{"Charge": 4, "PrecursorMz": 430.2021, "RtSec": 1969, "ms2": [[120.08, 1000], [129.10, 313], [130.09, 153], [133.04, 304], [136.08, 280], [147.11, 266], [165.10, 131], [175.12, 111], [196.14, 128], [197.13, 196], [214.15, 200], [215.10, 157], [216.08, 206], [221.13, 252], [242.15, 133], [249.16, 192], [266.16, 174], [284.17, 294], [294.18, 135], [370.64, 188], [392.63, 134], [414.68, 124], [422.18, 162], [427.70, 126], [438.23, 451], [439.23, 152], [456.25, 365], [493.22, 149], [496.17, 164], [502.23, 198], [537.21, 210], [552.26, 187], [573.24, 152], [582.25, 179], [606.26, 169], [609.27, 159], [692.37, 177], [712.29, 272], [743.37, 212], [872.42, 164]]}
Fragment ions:
  147.11 y1 +K
  284.17 y2 +H
  743.37 y6
  872.42 y7 +E
  502.23 y8(2+) +M
  582.25 y9(2+) +C[Carbamidomethyl]
  242.15 b2 +QI
  456.25 b4 +VD
  129.10 y1-H2O
  130.09 y1-NH3
  266.16 y2-H2O
  427.70 y7-H2O(2+)
  493.22 y8-H2O(2+)
  573.24 y9-H2O(2+)
  438.23 b4-H2O
  214.15 a2
  133.04 Imm-C(cam)
Ranked matches:
1. QIVDVC[Carbamidomethyl]MESEKDHK [very high]
Chemical formula: C70H116N20O26S2 | Error: -1.1 ppm | Explained intensity: 44% | Source protein: Probable ATP-dependent RNA helicase DDX17 (DDX17, Q92841) | Protein positions: 392-405 | Observed mass: 1716.779 Da | Residues the ladder does not order: Q1-I2, V3-D4, S9-D12

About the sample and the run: Biological source: Homo sapiens. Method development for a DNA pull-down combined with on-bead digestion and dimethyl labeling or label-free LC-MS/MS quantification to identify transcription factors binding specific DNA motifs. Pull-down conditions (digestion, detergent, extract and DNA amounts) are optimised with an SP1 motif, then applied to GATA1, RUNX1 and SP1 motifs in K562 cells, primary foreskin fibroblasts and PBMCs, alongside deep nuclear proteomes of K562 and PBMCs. Sample conditions: strain: K562; treatment: none (nuclear proteome); extract: nuclear extract, FASP digest; method: label-free, SAX fractionation; fraction: SAX pH 6. The fragmentation method was HCD.